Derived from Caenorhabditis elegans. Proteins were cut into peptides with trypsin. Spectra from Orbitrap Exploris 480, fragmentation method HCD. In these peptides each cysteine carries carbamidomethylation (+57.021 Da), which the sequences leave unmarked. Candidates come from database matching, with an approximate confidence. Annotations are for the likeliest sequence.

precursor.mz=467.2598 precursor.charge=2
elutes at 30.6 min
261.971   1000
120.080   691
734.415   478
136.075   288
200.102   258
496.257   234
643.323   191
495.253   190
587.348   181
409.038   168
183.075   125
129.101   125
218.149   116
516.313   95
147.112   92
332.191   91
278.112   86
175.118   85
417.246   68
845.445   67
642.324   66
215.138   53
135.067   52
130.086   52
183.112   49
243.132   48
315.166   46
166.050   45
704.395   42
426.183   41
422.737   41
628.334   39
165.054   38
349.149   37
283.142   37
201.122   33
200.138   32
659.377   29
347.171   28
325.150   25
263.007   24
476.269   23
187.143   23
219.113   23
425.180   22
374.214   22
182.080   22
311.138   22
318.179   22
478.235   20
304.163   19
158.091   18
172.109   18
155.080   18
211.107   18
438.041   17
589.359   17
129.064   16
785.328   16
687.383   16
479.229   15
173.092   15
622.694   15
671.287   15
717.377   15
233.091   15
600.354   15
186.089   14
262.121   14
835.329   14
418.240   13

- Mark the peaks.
  175.118: y1
304.163: y2
417.246: y3
516.313: y4
587.348: y5
734.415: y6
200.102: b2
347.171: b3
158.091: y1-NH3
845.445: y7-NH3
422.737: y7-H2O²⁺
183.075: b2-NH3
172.109: a2
318.179: FAV internal
120.080: Imm-F

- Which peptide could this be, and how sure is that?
  AQFAVIER (confidence 0.99)